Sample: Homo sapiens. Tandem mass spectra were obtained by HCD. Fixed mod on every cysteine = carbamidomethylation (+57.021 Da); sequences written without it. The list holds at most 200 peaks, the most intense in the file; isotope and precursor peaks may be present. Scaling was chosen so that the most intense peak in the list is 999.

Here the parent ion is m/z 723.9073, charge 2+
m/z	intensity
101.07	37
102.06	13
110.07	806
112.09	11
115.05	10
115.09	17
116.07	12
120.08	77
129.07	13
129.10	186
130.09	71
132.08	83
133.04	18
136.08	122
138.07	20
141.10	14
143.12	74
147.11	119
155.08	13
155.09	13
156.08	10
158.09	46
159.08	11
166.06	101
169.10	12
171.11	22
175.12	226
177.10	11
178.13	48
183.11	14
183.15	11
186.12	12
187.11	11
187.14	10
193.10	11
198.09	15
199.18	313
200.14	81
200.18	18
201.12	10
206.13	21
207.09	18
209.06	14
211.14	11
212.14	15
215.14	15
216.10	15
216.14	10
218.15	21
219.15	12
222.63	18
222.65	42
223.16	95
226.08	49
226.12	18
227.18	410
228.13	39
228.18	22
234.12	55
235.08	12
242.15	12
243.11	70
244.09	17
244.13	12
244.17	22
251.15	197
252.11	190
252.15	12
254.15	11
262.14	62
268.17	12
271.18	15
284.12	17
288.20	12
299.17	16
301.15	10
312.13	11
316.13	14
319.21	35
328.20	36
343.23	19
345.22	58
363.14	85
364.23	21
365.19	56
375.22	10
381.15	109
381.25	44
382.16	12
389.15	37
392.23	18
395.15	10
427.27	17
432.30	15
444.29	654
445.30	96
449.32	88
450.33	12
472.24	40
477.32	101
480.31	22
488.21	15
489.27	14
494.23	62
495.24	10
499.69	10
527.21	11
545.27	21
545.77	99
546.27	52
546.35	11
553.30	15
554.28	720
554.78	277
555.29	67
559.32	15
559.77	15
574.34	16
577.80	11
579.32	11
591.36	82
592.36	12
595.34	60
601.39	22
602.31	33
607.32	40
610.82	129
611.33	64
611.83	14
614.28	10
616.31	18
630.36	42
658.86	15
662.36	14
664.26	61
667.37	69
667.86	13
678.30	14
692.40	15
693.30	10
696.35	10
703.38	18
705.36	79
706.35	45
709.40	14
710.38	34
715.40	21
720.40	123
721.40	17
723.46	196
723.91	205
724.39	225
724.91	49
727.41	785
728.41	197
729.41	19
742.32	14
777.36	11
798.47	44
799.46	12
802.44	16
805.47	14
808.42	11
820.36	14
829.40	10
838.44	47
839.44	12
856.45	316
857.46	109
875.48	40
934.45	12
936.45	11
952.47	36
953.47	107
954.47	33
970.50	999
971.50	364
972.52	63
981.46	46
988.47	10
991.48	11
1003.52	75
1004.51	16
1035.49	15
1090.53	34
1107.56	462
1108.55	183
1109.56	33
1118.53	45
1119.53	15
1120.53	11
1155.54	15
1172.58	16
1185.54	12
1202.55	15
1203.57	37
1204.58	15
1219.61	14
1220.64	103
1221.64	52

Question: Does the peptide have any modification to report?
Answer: No reportable modification.

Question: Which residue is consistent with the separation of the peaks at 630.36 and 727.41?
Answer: The gap equals 97.05 and corresponds to proline (P), which has a residue mass of 97.05.

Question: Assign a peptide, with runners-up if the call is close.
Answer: LLIHNEPADVGLR
Match confidence: 0.99
Lower-ranked matches: none close

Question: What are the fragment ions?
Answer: y1 (175.12); y2 (288.20); y3 (345.22); y4 (444.29); y5 (559.32); y6 (630.36); y7 (727.41); y8 (856.45); y9 (970.50); y10 (1107.56); y10(2+) (554.28); y11 (1220.64); y11(2+) (610.82); y12(2+) (667.37); b2 (227.18); b4 (477.32); b5 (591.36); b6 (720.40); b9 (1003.52); y1-NH3 (158.09); y2-NH3 (271.18); y3-NH3 (328.20); y4-NH3 (427.27); y7-H2O (709.40); y7-NH3 (710.38); y8-H2O (838.44); y9-NH3 (953.47); y10-NH3 (1090.53); y10-H2O(2+) (545.27); y10-NH3(2+) (545.77); y11-NH3(2+) (602.31); y12-NH3(2+) (658.86); b5-NH3 (574.34); b6-NH3 (703.38); a2 (199.18); a4 (449.32); parent-NH3(2+) (715.40); parent(2+) (723.91); PA-CO internal (141.10); GL-CO internal (143.12); PA internal (169.10); GL internal (171.11); NE-CO internal (216.10); IH-CO internal (223.16); NE-H2O internal (226.08); NE internal (244.09); IH internal (251.15); HN internal (252.11); PAD internal (284.12); HNE-H2O internal (363.14); LIH internal (364.23); IHN internal (365.19); HNE internal (381.15); PADVGL internal (553.30); imm. E (102.06); imm. H (110.07); imm. R-NH3 (112.09); a2 iso1 (200.18); b2 iso1 (228.18); IH internal iso1 (252.15); HNE internal iso1 (382.16); y4 iso1 (445.30); a4 iso1 (450.33); y10-NH3(2+) iso1 (546.27); y10(2+) iso1 (554.78); y10(2+) iso2 (555.29); b5 iso1 (592.36); y11(2+) iso1 (611.33); y11(2+) iso2 (611.83); y7 iso1 (728.41); y7 iso2 (729.41); y8-H2O iso1 (839.44); y8 iso1 (857.46); y9-NH3 iso1 (954.47); y9 iso1 (971.50); b9 iso1 (1004.51); y10 iso1 (1108.55); y10 iso2 (1109.56); y11 iso1 (1221.64)

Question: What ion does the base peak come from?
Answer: What appears at m/z 970.50 is y9, namely the last 9 residues (NEPADVGLR), charge 1+.

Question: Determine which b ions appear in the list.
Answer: b2, b4, b5, b6 and b9.